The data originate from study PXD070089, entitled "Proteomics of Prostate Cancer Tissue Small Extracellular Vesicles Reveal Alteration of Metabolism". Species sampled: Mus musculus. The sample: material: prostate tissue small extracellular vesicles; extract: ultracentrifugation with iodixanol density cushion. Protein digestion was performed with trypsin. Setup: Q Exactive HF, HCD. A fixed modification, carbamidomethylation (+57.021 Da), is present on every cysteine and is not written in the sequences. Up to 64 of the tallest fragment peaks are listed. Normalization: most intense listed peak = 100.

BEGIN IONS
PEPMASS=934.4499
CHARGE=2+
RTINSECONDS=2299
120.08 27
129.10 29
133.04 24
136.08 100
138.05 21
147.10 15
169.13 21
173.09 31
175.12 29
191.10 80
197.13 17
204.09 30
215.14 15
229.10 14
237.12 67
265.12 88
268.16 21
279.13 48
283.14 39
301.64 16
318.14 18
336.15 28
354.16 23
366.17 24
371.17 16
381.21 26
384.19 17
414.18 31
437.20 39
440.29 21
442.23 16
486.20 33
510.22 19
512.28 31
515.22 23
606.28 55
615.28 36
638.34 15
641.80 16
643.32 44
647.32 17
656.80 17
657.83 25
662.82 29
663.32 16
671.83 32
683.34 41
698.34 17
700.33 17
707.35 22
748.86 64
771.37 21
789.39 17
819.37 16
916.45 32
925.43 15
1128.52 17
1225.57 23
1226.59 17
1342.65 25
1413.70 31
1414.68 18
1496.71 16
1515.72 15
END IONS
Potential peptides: {"MPGQTKPLCDTLATYTA": "almost certain, 99%"}
Molecular formula: C80H130N20O27S2; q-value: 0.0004
Peak annotations: immonium Y (136.08), internal-TY (265.12), y2 (191.10), internal-TY-CO (237.12), b14-H2O^2+ (748.86), b11-H2O^2+ (606.28), b6 (643.32), internal-PGQ (283.14), y4-H2O (437.20), b11^2+ (615.28), internal-PLCD (486.20), b12^2+ (671.83), internal-PGQTK (512.28), y2-H2O (173.09), b4 (414.18), b12-H2O^2+ (662.82), y3-H2O (336.15), b12 (1342.65), immonium C(cam) (133.04), y3 (354.16), b5 (515.22), y11 (1225.57), b13^2+ (707.35), internal-TKPL (440.29), internal-PLCDTL (700.33), b13-H2O^2+ (698.34), internal-TL-H2O (197.13), internal-PGQT (384.19), b10 (1128.52), b12-NH3^2+ (663.32), internal-PLC (371.17), b14-H2O (1496.71), internal-TL (215.14), b2 (229.10)